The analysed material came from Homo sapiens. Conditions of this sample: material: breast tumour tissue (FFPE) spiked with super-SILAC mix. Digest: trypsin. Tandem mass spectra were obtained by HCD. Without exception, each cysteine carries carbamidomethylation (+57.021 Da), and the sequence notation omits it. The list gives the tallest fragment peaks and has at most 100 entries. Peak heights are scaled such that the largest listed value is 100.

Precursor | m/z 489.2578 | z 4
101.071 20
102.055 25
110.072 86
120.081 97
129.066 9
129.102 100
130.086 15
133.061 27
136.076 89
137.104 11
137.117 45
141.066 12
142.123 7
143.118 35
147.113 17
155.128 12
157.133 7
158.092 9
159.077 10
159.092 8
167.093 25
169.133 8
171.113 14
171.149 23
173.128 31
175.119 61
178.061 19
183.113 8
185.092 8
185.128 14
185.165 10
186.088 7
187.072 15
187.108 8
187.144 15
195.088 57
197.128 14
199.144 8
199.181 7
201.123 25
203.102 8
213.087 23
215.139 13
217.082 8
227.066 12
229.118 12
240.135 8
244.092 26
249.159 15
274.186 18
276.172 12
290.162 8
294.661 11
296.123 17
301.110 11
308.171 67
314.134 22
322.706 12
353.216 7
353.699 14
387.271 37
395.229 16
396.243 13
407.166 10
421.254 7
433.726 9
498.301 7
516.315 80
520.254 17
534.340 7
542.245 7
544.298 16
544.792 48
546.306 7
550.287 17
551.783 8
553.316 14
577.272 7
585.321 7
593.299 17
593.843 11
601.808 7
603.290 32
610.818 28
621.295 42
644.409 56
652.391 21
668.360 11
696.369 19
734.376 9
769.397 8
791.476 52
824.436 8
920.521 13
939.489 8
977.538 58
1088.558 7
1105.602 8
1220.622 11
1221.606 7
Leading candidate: LGHPDTLN(+0.98)QGEFKELVR
Posterior probability: 80%
Runners-up: LGHPDTLNQ(+0.98)GEFKELVR (15%)
The peaks do not settle the modification site.
Source protein: Protein S100-A9 (S100A9, P06702)
Location: 26-42
Species: Homo sapiens
Annotated peaks (best match): 175.119 y1, 274.186 y2, 387.271 y3, 516.315 y4, 644.409 y5, 322.706 y5++, 791.476 y6, 396.243 y6++, 920.521 y7, 977.538 y8, 1105.602 y9, 1220.622 y10, 610.818 y10++, 171.113 b2, 308.171 b3, 520.254 b5, 621.295 b6, 734.376 b7, 158.092 y1-NH3, 498.301 y4-H2O, 1088.558 y9-NH3, 544.298 y9-H2O++, 544.792 y9-NH3++, 601.808 y10-H2O++, 290.162 b3-H2O, 603.290 b6-H2O, 143.118 a2, 159.077 internal GE-CO, 167.093 internal GH-CO, 185.092 internal PD-CO, 186.088 internal QG, 187.072 internal GE, 187.144 internal TL-CO, 195.088 internal GH, 197.128 internal TL-H2O, 201.123 internal LN(+0.98)-CO, 213.087 internal PD, 215.139 internal TL, 217.082 internal DT, 229.118 internal LN(+0.98), 244.092 internal N(+0.98)Q, 276.172 internal FK, 296.123 internal PDT-H2O, 314.134 internal PDT, 407.166 internal GHPD, 542.245 internal PDTLN(+0.98), 101.071 imm. Q, 102.055 imm. E, 110.072 imm. H, 120.081 imm. F